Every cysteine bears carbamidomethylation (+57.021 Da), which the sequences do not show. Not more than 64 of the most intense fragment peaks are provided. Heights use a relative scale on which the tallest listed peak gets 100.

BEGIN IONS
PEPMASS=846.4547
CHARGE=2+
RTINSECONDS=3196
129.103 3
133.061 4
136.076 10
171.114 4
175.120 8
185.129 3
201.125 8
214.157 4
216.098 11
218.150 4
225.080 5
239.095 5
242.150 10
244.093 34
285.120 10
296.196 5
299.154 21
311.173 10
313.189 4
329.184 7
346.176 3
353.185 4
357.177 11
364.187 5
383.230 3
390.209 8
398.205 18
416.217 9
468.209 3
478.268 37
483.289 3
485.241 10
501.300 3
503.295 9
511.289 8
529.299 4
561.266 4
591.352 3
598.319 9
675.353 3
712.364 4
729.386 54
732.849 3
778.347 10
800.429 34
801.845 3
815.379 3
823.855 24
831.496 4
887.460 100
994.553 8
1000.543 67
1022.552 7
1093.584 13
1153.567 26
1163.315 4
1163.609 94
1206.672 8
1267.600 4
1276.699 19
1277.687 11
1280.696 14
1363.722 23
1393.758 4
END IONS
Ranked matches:
- LSQSLYISAPELSQR [99%]
Chemical formula: C74H122N20O25
Explained intensity: 59%
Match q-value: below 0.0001
Protein: aspartate transaminase (BruAb1_0922, Q57DJ8)
Protein's organism: Brucella abortus
Residues whose order the peaks leave open: L1-S2, P10-E11, S13-Q14
Fragment matches: 136.076 is immonium Y | 175.120 is y1 | 201.125 is b2 | 216.098 is int. SQ | 311.173 is b3-H2O | 329.184 is b3 | 346.176 is int. SLY-H2O | 364.187 is int. SLY | 390.209 is y3 | 398.205 is b4-H2O | 416.217 is b4 | 503.295 is y4 | 511.289 is b5-H2O | 529.299 is b5 | 712.364 is y6-NH3 | 729.386 is y6 | 800.429 is y7 | 887.460 is y8 | 1000.543 is y9 | 1163.609 is y10 | 1276.699 is y11 | 1363.722 is y12

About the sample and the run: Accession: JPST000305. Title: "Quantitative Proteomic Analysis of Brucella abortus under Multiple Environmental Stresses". The material is from Brucella abortus. Brucella abortus was exposed for 3 h to seven single stresses (serum, nutrient starvation, acid/heat/salt/osmotic, peroxide/nitric oxide, oxygen deficiency, iron limitation, polymyxin B) and a combined multi-stress, then compared with a control grown in tryptic soy broth. Label-free proteomics quantified the proteome changes, with two biological and two technical replicates per condition. Recorded for this sample: strain: 104-M; material: cells. The protease here was trypsin. Instrument used: Q Exactive.